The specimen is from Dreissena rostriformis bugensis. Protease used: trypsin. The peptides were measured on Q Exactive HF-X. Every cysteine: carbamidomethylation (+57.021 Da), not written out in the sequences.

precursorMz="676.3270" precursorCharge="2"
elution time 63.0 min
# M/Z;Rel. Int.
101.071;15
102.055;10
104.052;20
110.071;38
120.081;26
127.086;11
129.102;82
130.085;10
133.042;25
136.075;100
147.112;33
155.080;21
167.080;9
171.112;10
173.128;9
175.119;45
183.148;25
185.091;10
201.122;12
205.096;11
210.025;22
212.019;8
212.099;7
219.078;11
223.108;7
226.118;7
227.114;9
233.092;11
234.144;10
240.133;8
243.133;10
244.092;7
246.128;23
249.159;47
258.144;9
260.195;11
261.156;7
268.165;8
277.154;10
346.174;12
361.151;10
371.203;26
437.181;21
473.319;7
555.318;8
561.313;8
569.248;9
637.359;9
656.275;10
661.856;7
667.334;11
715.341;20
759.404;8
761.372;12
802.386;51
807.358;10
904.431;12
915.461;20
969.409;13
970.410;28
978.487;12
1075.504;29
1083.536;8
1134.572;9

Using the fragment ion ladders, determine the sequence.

A neutral mass of 1350.639 Da follows from the precursor at m/z 676.3270 with charge 2+.

Reading from the C-terminal end, the y series starts at water plus a proton (19.018):
y1 147.112: +128.094 = K
y2 234.144: +87.032 = S
y3 371.203: +137.059 = H
y5 555.318: +184.115 = a gap that may be A + L/I (this step gives no order)
y6 715.341: +160.023 = C(+57.02)
y7 802.386: +87.045 = S
y8 915.461: +113.075 = L/I
y9 1075.504: +160.043 = C(+57.02)
From the end of the y ladder to the whole peptide (MH+): 276.14 = a gap that may be L/I + Y (this step gives no order)

b series, N-terminal end first, starting from the mass of a proton (1.007):
b2 277.154: +276.147 = a gap that may be L/I + Y (this step gives no order)
b3 437.181: +160.027 = C(+57.02)

The steps fix [276.147 Da]CLSC[184.115 Da]HSK, where a mass stands for residues that they leave open. I and L are not distinguished.

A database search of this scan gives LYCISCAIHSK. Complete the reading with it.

LY accounts for the 276.147 gap (calc. 276.147).
AI accounts for the 184.115 gap (calc. 184.121).
Peptide mass: 1350.642 Da (calculated).

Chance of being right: 99%
Assigned peaks: immonium H 110.071, y1-H2O 129.102, y1-NH3 130.085, immonium C(cam) 133.042, immonium Y 136.075, y1 147.112, y2 234.144, a2 249.159, b2 277.154, CIS internal 361.151, y3 371.203, b3 437.181, y5 555.318, prec-H2O++ 667.334, y6 715.341, y7 802.386, y8 915.461, y9 1075.504